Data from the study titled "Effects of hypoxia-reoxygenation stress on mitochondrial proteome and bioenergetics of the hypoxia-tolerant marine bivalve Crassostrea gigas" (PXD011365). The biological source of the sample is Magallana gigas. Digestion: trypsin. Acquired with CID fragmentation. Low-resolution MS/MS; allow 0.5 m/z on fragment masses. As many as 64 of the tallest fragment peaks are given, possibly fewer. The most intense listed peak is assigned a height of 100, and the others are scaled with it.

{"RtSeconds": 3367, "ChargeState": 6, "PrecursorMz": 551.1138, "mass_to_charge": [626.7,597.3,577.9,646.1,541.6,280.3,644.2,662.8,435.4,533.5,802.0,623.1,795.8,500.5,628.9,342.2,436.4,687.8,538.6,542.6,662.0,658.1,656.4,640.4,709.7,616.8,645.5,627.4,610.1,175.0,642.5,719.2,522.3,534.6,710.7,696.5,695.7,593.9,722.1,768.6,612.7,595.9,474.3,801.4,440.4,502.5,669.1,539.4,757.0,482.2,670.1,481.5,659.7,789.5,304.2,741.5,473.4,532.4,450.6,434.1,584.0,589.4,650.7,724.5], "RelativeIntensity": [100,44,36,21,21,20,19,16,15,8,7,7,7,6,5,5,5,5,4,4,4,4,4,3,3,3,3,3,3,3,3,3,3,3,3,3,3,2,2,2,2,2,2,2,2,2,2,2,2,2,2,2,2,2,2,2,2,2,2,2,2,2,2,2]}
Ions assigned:
280.3  y4^2
662.8  y17^3
627.4  b6
541.6  b10^2
Sequence: SSFPHANVLQHVTVNIDKAEDVPEDVRER
Confidence: near certain
Alternatives: none
Chemical formula: C142H225N43O48 | Error: -2.9 ppm | Backbone bonds with an ion: 4 of 28 | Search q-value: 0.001 | From protein: Mitochondria-eating protein C-terminal domain-containing protein (A0A8W8KMA0) | Location: 241-269 | Taxon: Magallana gigas | Neutral mass: 3300.639 Da